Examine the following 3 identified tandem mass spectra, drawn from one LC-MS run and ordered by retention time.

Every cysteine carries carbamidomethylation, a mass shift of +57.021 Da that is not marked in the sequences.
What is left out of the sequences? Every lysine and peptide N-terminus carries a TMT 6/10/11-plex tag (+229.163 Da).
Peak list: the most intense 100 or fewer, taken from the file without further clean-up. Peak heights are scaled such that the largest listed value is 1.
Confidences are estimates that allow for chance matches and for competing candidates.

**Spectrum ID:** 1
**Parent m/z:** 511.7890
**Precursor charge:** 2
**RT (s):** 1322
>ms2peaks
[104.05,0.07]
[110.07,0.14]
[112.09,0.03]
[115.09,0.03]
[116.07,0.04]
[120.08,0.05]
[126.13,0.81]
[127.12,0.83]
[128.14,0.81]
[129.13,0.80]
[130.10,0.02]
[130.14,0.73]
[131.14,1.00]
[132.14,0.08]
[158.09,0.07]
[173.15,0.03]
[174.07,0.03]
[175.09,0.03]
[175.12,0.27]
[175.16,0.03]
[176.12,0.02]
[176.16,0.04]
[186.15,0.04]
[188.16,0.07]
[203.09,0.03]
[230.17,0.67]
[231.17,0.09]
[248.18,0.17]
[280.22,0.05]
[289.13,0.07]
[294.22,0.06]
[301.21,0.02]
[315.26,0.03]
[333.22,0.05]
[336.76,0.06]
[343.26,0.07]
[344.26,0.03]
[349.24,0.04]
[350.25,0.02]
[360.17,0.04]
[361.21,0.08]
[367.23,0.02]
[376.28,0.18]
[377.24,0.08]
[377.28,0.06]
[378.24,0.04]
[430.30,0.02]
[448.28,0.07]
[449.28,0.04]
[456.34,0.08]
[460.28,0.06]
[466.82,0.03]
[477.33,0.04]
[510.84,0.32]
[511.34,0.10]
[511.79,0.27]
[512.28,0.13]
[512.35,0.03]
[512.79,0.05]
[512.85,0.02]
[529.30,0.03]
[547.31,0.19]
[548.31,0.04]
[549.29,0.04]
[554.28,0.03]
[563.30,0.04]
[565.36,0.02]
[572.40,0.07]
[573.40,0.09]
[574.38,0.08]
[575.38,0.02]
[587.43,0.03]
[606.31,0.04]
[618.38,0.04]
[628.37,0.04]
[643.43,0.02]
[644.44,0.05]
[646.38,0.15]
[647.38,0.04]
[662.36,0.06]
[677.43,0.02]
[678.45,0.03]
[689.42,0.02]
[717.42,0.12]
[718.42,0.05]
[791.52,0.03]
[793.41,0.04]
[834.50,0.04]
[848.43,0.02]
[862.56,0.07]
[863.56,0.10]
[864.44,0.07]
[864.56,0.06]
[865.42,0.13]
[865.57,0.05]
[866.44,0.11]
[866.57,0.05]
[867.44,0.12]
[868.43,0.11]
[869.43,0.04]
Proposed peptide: MVSVAMR
Conf.: high
Also possible: none
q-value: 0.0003
Interpreted peaks:
- 131.14: tag reporter
- 127.12: tag reporter
- 126.13: tag reporter
- 128.14: tag reporter
- 129.13: tag reporter
- 130.14: tag reporter
- 230.17: whole tag
- 175.12: y1
- 511.79: precursor²⁺
- 547.31: b3
- 646.38: b4
- 717.42: b5
- 231.17: whole tag iso1
- 361.21: b1
- 132.14: tag reporter iso1
- 289.13: y2-NH3
- 158.09: y1-NH3
- 104.05: M immonium
- 460.28: b2
- 662.36: y6
- 333.22: a1
- 718.42: b5 iso1
- 548.31: b3 iso1
- 628.37: b4-H2O
- 618.38: a4
- 360.17: y3-NH3
- 647.38: b4 iso1
- 563.30: y5
- 112.09: R-NH3 immonium
- 529.30: b3-H2O
- 689.42: a5
- 176.12: y1 iso1

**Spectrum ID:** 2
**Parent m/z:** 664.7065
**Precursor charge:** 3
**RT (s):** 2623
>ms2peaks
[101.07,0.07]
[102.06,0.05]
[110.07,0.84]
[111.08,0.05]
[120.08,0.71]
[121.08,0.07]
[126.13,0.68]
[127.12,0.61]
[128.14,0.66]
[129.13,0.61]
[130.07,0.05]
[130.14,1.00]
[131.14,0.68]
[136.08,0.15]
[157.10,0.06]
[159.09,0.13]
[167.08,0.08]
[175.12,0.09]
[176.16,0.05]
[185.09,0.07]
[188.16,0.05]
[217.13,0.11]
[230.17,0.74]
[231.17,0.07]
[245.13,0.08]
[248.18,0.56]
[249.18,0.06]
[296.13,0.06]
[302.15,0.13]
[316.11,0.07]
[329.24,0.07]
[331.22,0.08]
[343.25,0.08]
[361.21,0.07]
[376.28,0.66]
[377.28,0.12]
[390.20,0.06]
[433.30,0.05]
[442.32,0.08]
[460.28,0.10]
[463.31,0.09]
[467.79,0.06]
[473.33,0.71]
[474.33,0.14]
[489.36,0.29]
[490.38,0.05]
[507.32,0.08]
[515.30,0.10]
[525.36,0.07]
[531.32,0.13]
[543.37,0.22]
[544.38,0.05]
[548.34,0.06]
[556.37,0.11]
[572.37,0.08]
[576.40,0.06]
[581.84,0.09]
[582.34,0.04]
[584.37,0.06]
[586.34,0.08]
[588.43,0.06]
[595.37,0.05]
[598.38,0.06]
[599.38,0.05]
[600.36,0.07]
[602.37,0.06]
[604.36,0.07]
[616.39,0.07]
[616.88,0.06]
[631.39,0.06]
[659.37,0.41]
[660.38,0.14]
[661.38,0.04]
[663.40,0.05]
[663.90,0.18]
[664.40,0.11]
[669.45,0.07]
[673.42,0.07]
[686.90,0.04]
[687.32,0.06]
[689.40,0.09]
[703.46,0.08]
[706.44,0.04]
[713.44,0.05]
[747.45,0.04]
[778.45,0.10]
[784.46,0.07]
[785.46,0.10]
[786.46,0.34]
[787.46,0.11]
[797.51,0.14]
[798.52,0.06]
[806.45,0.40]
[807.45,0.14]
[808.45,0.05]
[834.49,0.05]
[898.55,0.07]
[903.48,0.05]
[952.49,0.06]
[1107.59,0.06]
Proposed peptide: MVAQFPFGVPSEPK
Conf.: high
Also possible: none
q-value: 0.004
Interpreted peaks:
- 130.14: tag reporter
- 230.17: whole tag
- 473.33: y2
- 120.08: F immonium
- 131.14: tag reporter
- 126.13: tag reporter
- 376.28: y1
- 128.14: tag reporter
- 129.13: tag reporter
- 127.12: tag reporter
- 659.37: b4
- 806.45: b5
- 786.46: y5
- 807.45: b5 iso1
- 660.38: b4 iso1
- 474.33: y2 iso1
- 531.32: b3
- 302.15: internal PFG
- 377.28: y1 iso1
- 787.46: y5 iso1
- 460.28: b2
- 778.45: a5
- 689.40: y4
- 231.17: whole tag iso1
- 121.08: F immonium iso1
- 101.07: Q immonium
- 361.21: b1
- 1107.59: b8
- 602.37: y3
- 808.45: b5 iso2
- 102.06: E immonium
Another precursor seems to contribute: LVNLQHLDLLNNK, charge 3, m/z 664.74; its peaks: b2 442.32, b3 556.37, y3 604.36, b4 669.45, b5 797.51

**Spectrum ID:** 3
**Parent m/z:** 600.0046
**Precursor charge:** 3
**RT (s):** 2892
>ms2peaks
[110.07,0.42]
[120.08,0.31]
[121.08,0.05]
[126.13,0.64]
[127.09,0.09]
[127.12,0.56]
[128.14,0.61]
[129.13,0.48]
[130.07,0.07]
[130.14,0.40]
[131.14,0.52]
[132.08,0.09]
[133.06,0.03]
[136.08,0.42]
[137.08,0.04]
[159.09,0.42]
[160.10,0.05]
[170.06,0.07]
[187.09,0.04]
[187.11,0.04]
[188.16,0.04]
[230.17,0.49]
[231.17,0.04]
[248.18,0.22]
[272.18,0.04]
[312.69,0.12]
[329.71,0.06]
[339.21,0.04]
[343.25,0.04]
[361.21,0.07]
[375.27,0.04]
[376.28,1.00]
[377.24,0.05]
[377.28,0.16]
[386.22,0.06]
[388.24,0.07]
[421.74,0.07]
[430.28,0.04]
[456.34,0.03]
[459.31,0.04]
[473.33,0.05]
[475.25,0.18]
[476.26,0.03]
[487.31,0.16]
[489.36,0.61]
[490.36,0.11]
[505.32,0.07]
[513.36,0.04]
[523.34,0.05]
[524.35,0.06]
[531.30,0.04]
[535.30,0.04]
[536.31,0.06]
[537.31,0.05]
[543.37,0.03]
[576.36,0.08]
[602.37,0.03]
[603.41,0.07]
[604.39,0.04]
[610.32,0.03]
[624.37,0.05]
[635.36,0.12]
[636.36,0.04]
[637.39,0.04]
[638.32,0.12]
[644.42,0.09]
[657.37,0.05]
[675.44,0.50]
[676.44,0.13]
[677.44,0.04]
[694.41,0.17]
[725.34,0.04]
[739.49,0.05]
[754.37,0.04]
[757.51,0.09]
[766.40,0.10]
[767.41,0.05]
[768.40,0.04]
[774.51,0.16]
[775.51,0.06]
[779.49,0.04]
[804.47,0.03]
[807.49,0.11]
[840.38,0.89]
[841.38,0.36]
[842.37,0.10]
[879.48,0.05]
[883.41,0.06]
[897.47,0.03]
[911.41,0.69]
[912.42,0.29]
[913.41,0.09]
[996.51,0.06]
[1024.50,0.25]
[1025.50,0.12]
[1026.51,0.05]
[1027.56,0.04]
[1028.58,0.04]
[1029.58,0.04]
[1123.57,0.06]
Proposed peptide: MNYSDAIVWLK
Conf.: high
Also possible: none
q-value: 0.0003
Interpreted peaks:
- 376.28: y1
- 840.38: b5
- 911.41: b6
- 126.13: tag reporter
- 128.14: tag reporter
- 489.36: y2
- 127.12: tag reporter
- 131.14: tag reporter
- 675.44: y3
- 230.17: whole tag
- 129.13: tag reporter
- 136.08: Y immonium
- 159.09: W immonium
- 130.14: tag reporter
- 841.38: b5 iso1
- 912.42: b6 iso1
- 1024.50: b7
- 475.25: b2
- 377.28: y1 iso1
- 774.51: y4
- 676.44: y3 iso1
- 1025.50: b7 iso1
- 638.32: b3
- 490.36: y2 iso1
- 913.41: b6 iso2
- 361.21: b1
- 996.51: a7
- 329.71: y3-NH3²⁺
- 1123.57: b8
- 775.51: y4 iso1
- 883.41: a6
- 160.10: W immonium iso1
- 1026.51: b7 iso2
- 725.34: b4
- 231.17: whole tag iso1
- 137.08: Y immonium iso1
- 476.26: b2 iso1
- 610.32: a3

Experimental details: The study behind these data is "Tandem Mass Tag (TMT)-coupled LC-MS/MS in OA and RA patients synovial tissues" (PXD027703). The sample under study is from Homo sapiens. The sample: run type: fraction series; material: synovial tissue; mixed groups: rheumatoid arthritis pools and osteoarthritis pools; extract: high pH reversed-phase peptide fraction. Cleavage enzyme: trypsin. MS2 spectra: HCD, acquired on Q Exactive.